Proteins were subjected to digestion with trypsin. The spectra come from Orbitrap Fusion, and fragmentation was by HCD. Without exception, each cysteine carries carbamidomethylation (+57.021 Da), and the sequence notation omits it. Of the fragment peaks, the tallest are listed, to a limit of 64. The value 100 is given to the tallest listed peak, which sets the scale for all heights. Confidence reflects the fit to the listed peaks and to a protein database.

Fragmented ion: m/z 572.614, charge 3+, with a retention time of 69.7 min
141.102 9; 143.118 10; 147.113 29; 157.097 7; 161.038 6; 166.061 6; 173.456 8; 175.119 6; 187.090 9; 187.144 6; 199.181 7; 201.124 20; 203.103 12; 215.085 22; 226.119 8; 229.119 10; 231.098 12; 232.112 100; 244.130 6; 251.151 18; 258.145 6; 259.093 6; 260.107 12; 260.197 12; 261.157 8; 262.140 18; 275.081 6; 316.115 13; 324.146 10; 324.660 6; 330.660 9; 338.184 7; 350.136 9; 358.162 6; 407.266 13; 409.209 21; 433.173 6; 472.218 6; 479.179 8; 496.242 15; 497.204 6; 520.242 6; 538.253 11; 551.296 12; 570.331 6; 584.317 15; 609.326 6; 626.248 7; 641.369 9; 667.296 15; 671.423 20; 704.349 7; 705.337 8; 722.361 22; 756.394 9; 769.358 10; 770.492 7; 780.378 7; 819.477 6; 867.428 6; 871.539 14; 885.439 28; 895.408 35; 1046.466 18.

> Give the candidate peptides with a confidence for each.
- LHSVNNGVDLEEFDK: very high

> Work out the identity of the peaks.
y7 (895.408), y1 (147.113), b7 (722.361), y3 (409.209), b2 (251.151), y2 (262.140), y5 (667.296), b5 (551.296), y4 (538.253), b7-NH3 (705.337), b3 (338.184), b7-H2O (704.349), y6 (780.378), int(DLE) (358.162), b6-NH3(2+) (324.660), y2-H2O (244.130), y4-H2O (520.242)

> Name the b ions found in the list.
b2, b3, b5 and b7.

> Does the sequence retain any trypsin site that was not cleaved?
None.

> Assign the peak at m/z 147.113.
The ion y1 gives the peak at m/z 147.113; it corresponds to the last residue (K), charge 1+.

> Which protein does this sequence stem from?
Glycosyltransferase, group 1 family protein (HMPREF0397_1952, D5RFG7), residues 194 to 208.